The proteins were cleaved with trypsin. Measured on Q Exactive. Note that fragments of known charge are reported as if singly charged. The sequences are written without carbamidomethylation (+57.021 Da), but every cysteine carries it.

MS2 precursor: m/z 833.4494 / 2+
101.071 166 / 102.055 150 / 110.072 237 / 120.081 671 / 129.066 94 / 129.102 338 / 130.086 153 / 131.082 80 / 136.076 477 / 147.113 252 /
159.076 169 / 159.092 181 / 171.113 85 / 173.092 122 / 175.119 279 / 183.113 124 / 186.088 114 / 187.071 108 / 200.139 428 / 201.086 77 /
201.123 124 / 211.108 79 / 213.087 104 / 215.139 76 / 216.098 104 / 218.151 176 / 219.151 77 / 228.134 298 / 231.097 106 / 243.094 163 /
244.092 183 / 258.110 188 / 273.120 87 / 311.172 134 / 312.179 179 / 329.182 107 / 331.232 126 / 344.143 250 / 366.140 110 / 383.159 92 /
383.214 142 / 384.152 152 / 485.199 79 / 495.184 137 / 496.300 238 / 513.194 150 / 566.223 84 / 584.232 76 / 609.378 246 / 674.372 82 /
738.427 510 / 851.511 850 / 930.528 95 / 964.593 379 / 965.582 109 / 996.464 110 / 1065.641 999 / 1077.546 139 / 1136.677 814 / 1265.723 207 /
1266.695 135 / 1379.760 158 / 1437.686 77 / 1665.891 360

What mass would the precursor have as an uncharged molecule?
(m/z − 1.00728) × 2 = 1664.884 Da.

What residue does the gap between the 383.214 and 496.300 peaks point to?
A gap of 113.086 fits leucine or isoleucine (L/I), residue mass 113.084.

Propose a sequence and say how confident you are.
GAGTNEATIIEILAHR
Est. probability: 0.99
Close rivals: n/a

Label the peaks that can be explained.
101.071 a2, 102.055 immonium E, 110.072 immonium H, 129.066 b2, 131.082 internal GT-CO, 159.076 internal GT, 173.092 internal AT, 175.119 y1, 186.088 b3, 201.086 internal EA, 215.139 internal TI, 216.098 internal TN, 244.092 internal NE, 273.120 internal GTN, 312.179 y2, 383.214 y3, 384.152 b5-NH3, 496.300 y4, 513.194 b6-NH3, 584.232 b7-NH3, 609.378 y5, 738.427 y6, 851.511 y7, 964.593 y8, 1065.641 y9, 1136.677 y10, 1265.723 y11, 1379.760 y12, 1665.891 precursor

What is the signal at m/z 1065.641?
The ion at m/z 1065.641 is y9, corresponding to the last 9 residues (TIIEILAHR), charge 1+.

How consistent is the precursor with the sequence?
The computed m/z is 833.4496; the error is therefore -0.2 ppm.

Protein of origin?
Annexin A4 isoform X1 (anxa4, A0AC58GJ28), residues 31 to 46.

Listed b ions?
b2 and b3.